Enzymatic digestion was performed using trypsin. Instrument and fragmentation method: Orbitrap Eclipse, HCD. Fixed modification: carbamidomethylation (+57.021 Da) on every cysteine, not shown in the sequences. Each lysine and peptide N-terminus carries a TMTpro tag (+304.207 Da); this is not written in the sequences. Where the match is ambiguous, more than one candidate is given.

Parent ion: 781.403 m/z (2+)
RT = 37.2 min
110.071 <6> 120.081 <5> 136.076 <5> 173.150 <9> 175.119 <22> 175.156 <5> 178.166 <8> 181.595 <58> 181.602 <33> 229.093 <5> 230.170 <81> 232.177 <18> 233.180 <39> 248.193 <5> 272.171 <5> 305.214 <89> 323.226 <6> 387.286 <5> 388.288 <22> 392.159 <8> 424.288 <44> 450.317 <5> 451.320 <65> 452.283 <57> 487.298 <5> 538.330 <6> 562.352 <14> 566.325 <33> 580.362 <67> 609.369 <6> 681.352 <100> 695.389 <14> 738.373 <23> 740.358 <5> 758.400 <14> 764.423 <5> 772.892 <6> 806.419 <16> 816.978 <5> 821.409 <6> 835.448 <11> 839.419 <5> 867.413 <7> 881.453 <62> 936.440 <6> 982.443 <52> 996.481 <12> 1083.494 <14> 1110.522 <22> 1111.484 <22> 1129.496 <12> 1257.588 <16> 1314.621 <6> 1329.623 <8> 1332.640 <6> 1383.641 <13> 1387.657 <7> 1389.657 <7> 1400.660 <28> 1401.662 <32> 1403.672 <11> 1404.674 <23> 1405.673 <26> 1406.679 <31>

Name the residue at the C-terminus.
That is lysine (K).

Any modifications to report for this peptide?
Yes; formylation on T5.

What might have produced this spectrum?
FNDGT[+27.9949]DEK (0.90)

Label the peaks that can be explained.
681.352 → b3
305.214 → whole tag
580.362 → y2
451.320 → y1
881.453 → y5
452.283 → b1
982.443 → b6
424.288 → a1
566.325 → b2
738.373 → b4
1110.522 → y7
1111.484 → b7
806.419 → y4-H2O
695.389 → y3
1083.494 → a7
562.352 → y2-H2O
996.481 → y6
867.413 → b5
772.892 → prec-NH3^2
538.330 → a2
839.419 → a5
120.081 → imm(F)

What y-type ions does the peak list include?
y1, y2, y3, y5, y6 and y7.

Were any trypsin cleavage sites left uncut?
Zero missed sites.

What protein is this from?
ATP synthase F(1) complex subunit alpha, mitochondrial (Atp5f1a, Q03265), residues 232 to 239.